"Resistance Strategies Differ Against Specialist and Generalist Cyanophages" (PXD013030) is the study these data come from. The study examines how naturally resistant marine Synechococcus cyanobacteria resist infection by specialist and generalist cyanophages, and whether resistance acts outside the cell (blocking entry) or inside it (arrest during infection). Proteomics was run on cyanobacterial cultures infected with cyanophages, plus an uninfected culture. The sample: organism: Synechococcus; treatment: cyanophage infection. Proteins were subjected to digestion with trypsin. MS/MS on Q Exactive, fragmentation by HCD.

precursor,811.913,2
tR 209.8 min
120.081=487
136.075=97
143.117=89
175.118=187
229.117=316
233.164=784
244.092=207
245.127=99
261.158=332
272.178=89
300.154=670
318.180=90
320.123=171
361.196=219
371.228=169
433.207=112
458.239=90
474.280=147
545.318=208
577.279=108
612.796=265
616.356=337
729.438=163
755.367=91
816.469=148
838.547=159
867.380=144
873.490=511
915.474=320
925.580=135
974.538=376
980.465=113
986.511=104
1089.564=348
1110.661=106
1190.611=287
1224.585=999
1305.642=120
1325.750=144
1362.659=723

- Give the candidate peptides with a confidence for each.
  LDAVPFLFEEEGTR (90%)

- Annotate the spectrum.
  {"immonium F": 120.081, "y1": 175.118, "b2": 229.117, "b3": 300.154, "y10(2+)": 612.796, "y13(2+)": 755.367, "y7": 867.380, "y8": 980.465, "y10": 1224.585, "y11-H2O": 1305.642}

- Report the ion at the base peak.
  Identity of m/z 1224.585: y10 - the last 10 residues (PFLFEEEGTR), charge 1+.

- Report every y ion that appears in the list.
  y1, y7, y8, y10 and y13.

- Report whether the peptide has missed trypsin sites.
  Zero.

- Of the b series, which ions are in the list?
  b2 and b3.